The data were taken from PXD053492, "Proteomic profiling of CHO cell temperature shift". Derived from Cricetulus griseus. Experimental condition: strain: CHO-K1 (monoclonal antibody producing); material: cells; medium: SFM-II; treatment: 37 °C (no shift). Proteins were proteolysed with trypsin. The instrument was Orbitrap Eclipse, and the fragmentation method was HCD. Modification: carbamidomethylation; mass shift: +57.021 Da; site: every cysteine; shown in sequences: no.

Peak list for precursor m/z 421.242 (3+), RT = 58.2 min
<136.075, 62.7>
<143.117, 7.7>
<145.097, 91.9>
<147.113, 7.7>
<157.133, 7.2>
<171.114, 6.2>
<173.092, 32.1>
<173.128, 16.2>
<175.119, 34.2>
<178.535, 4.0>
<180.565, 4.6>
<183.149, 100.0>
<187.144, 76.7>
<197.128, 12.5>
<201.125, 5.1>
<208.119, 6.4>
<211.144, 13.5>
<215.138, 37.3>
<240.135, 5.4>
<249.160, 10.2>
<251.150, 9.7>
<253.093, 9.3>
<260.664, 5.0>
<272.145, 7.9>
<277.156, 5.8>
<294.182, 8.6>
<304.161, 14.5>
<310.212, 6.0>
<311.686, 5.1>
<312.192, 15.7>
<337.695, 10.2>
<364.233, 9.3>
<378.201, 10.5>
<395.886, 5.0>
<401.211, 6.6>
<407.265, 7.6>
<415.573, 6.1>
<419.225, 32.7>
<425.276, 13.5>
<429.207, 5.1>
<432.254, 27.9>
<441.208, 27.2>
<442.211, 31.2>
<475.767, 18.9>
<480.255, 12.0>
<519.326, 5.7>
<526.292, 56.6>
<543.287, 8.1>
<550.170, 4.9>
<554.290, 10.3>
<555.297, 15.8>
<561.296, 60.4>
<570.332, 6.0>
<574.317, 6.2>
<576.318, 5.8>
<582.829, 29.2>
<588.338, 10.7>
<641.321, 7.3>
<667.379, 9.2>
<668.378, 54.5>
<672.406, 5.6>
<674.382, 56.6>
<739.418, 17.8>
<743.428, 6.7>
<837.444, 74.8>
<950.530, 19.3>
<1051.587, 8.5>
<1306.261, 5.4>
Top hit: PITLYLEKER (0.99)
Molecular formula: C58H96N14O17; Backbone bonds with an ion: 9 of 9; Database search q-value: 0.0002; Cleavage: one end was not made by the enzyme
Assignments:
136.075	Y immonium
175.119	y1
183.149	a2
187.144	internal-IT-CO
197.128	internal-IT-H2O
208.119	y3-NH3++
211.144	b2
215.138	internal-IT
249.160	internal-LY-CO
272.145	y4-H2O++
277.156	internal-LY
294.182	b3-H2O
304.161	y2
312.192	b3
337.695	y5++
378.201	internal-TLY
407.265	b4-H2O
419.225	y6++
425.276	b4
432.254	y3
475.767	y7++
526.292	y8++
543.287	y4-H2O
561.296	y4
570.332	b5-H2O
574.317	y9-NH3++
582.829	y9++
588.338	b5
674.382	y5
837.444	y6
950.530	y7